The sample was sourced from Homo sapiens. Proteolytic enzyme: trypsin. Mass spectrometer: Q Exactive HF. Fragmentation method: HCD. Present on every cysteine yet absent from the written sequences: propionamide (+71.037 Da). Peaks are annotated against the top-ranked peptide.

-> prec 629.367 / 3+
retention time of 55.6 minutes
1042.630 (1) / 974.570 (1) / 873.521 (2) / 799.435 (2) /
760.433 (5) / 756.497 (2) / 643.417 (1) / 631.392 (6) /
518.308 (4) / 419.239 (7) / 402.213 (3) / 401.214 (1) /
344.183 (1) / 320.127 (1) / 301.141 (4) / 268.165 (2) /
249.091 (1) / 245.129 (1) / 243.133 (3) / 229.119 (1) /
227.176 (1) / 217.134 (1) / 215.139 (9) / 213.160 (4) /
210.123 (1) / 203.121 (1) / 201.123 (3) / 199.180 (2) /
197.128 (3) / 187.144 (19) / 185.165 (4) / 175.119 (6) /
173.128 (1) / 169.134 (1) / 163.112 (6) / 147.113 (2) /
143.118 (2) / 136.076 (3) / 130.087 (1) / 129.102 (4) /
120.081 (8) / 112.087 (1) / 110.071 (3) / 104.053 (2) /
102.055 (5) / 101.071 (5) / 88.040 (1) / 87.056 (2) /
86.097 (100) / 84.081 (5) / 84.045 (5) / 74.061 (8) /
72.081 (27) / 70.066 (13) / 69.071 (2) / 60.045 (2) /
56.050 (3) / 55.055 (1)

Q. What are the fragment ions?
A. {"P immonium": 70.066, "V immonium": 72.081, "T immonium": 74.061, "E-18 immonium": 84.045, "L/I immonium": 86.097, "E immonium": 102.055, "M immonium": 104.053, "R-17 immonium": 112.087, "F immonium": 120.081, "int. VP-28": 169.134, "y(1)": 175.119, "a(2)": 185.165, "int. LT-28": 187.144, "int. VP": 197.128, "int. LI-28": 199.180, "y(3)^2": 210.123, "b(2)": 213.160, "int. LT": 215.139, "int. PF-28": 217.134, "int. LI": 227.176, "int. LE": 243.133, "int. PF": 245.129, "int. TM[+15.9949]": 249.091, "int. PGL": 268.165, "int. TM[+15.9949]A": 320.127, "int. TLE": 344.183, "y(3)-17": 402.213, "y(3)": 419.239, "y(4)": 518.308, "y(5)": 631.392, "y(6)": 760.433, "b(8)": 799.435, "y(7)": 873.521, "y(8)": 974.570}

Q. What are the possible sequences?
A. VLTM[+15.9949]APGLITLEIVPFR - confident, 99%